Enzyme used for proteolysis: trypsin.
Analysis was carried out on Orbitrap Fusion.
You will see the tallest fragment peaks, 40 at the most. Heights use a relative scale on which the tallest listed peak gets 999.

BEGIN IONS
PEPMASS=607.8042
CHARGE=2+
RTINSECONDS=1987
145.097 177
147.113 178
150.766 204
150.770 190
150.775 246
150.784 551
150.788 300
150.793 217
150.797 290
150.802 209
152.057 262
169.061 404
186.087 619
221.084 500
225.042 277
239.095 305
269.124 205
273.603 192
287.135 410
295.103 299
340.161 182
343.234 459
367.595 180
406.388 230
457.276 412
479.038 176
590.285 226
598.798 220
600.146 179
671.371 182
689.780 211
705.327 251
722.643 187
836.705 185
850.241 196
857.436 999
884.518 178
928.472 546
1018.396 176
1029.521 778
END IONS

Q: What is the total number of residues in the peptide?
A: Residue count: 12.

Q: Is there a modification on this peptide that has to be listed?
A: No modification to report.

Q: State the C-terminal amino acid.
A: Lysine (K).

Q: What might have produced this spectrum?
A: GQTAGEVDNPVK (prob. 0.99)

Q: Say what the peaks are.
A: 147.113 y1+ | 169.061 b2-NH3+ | 186.087 b2+ | 269.124 b3-H2O+ | 287.135 b3+ | 340.161 b4-H2O+ | 343.234 y3+ | 457.276 y4+ | 598.798 p-H2O++ | 671.371 y6+ | 857.436 y8+ | 928.472 y9+ | 1029.521 y10+

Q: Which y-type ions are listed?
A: y1, y3, y4, y6, y8, y9 and y10.

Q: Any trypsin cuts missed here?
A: No missed cleavages.

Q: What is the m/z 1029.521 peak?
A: What appears at m/z 1029.521 is y10+, namely the last 10 residues (TAGEVDNPVK), charge 1+.